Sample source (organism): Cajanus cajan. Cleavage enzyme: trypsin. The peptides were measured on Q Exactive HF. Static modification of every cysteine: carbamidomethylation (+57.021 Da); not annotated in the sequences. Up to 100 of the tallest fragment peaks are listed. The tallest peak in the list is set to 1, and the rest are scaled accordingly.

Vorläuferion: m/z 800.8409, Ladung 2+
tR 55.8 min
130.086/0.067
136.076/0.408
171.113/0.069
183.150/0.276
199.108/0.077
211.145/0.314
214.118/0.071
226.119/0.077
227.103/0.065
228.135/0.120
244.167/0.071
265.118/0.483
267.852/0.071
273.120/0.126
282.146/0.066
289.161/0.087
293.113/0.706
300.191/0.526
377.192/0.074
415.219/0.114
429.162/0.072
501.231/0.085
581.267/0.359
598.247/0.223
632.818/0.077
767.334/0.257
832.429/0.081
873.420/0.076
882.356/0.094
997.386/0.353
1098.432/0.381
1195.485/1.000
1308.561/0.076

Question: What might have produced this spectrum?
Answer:
1. YELPTDDADYENR - almost certain

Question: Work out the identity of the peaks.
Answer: y10 (1195.49), b2 (293.11), a2 (265.12), Y immonium (136.08), y9 (1098.43), y4 (581.27), y8 (997.39), internal LP (211.15), internal LP-CO (183.15), y6 (767.33), y10^2 (598.25), y7 (882.36), y2 (289.16), internal PT (199.11), y11 (1308.56), internal PTDD (429.16), internal PT-CO (171.11)